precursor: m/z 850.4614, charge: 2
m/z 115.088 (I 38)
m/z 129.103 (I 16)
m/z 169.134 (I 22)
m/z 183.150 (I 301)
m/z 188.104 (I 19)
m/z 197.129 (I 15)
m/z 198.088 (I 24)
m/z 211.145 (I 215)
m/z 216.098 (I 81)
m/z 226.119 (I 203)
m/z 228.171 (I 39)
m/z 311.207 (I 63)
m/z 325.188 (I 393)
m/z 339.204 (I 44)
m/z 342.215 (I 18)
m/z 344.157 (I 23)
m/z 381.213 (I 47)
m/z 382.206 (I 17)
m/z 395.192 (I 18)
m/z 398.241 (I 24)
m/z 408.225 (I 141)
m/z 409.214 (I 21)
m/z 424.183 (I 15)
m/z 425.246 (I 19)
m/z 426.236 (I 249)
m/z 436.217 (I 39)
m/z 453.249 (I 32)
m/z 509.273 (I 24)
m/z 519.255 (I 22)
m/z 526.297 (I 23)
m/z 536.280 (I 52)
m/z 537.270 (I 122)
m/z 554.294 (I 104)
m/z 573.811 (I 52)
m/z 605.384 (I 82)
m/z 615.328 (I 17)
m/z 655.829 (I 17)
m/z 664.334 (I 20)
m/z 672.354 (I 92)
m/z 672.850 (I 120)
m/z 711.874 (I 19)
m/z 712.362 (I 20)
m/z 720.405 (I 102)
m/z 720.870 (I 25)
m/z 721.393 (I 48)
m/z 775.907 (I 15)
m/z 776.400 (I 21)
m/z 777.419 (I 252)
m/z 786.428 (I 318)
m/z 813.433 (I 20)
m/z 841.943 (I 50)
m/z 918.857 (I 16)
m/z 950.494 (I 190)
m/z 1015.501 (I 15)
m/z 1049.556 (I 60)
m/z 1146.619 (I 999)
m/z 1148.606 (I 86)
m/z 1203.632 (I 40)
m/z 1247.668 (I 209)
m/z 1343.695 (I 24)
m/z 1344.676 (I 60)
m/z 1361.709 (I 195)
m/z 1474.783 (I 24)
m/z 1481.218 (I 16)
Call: GAPLNTPVTEDRFGIL
Reliability: secure, 99%
Precursor error: +8.3 ppm | Explained intensity: 86% | Protein match: Electron transfer flavoprotein-ubiquinone oxidoreductase, mitochondrial (ETFDH, Q16134) | Precursor neutral mass: 1698.908 Da | Residues whose order the peaks leave open: G1-A2, T9-E10, R12-L16
Interpreted peaks: 1146.619 y10; 325.188 internal PLN; 786.428 y14^2+; 183.150 internal PL-CO; 777.419 y14-H2O^2+; 426.236 internal PLNT; 211.145 internal PL; 1247.668 y11; 226.119 b3; 1361.709 y12; 950.494 y8; 537.270 b6-NH3; 672.850 y12-NH3^2+; 554.294 b6; 720.405 y6; 672.354 y12-H2O^2+; 605.384 y5; 216.098 internal NT; 311.207 a4; 1344.676 y12-NH3; 1049.556 y9; 536.280 b6-H2O; 573.811 y10^2+; 841.943 precursor-NH3^2+; 339.204 b4; 436.217 b5-NH3; 453.249 b5; 1343.695 y12-H2O; 1474.783 y13; 198.088 internal NT-H2O; 526.297 a6; 169.134 internal PV-CO; 776.400 b15-NH3^2+; 813.433 y15-NH3^2+; 188.104 internal NT-CO; 615.328 y11-H2O^2+; 197.129 internal PV; 775.907 b15-H2O^2+

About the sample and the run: The material is from Homo sapiens. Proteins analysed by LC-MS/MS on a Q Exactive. Sample details: method: Q Exactive, LC-MS/MS. Precursors were fragmented using HCD.